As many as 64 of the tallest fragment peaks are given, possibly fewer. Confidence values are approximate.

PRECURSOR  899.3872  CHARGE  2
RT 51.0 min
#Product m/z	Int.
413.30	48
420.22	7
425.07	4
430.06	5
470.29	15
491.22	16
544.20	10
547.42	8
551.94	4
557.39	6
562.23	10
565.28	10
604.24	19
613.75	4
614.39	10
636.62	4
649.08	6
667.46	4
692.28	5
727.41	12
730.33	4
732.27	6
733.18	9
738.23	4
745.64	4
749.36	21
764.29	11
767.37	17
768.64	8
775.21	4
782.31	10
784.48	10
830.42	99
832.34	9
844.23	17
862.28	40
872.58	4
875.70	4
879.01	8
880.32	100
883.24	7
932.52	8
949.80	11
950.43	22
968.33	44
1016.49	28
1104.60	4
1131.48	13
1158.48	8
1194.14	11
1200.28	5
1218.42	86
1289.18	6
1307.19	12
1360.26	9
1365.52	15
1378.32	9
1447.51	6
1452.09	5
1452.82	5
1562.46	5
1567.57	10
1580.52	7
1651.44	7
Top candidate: TEDSFSDDAPELASDAK, 99%
Mods: none
Elemental formula: C74H112N18O34
Precursor error: +0.6 ppm
Intensity explained: 48%
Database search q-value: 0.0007
Source protein: Tubuliform egg casing silk strands structural domain-containing protein (NPIL_571941, A0A8X6MY14)
Residues: 491-507
Precursor neutral mass: 1796.760 Da
Stretches of unproven order: T1-E2, D3-S4, D8-A9, S14-D15
Assigned peaks:
420.22: y_4
491.22: y_5
604.24: y_6
733.18: y_7
830.42: y_8
1016.49: y_10
1131.48: y_11
1218.42: y_12
1365.52: y_13
1567.57: y_15
784.48: y_15(2+)
667.46: b_6
782.31: b_7
968.33: b_9
1378.32: b_13
1580.52: b_15
1651.44: b_16
562.23: b_5-18
649.08: b_6-18
764.29: b_7-18
950.43: b_9-18
1447.51: b_14-18
1562.46: b_15-18

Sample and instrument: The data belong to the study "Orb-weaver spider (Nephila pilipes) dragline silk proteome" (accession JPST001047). The specimen is from Nephila pilipes. Peptides were generated by digestion with trypsin. MS/MS acquired on LTQ Orbitrap. Fragments were measured at unit resolution, so match them within 0.5 m/z.